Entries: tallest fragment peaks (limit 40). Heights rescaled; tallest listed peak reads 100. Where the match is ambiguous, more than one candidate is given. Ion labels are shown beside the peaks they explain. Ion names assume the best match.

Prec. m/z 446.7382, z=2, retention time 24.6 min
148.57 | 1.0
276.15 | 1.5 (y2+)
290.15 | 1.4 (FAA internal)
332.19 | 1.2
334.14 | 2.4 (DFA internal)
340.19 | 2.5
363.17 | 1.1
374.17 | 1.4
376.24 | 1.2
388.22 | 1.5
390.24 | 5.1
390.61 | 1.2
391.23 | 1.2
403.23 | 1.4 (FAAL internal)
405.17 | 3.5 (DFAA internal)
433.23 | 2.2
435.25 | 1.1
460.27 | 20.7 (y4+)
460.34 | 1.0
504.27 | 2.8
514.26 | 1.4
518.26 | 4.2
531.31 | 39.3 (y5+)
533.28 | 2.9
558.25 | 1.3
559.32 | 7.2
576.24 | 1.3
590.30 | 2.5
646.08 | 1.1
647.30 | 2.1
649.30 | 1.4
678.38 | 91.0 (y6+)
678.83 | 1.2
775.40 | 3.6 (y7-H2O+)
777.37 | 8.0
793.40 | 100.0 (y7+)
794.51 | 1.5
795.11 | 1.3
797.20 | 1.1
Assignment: VDFAALEK, very high
PTMs: none
Molecular formula: C41H65N9O13
Calculated mass: 891.4702 Da
Precursor error: -9.3 ppm
Share of listed intensity explained: 81%
Backbone bonds with an ion: 5 of 7
From protein: CRAL-TRIO domain-containing protein (PDIGIT_LOCUS12139, A0A9W4UQL7)
Protein positions: 140-147
Precursor neutral mass: 891.462 Da
Order not shown by the fragments: A5-L6, E7-K8

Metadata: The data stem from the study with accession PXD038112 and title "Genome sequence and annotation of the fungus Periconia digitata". Organism: Periconia digitata. Sample conditions: strain: Y3 (CNCM I-4278); material: mycelium. The proteins had been digested by trypsin. The experiment used timsTOF Pro as its mass spectrometer.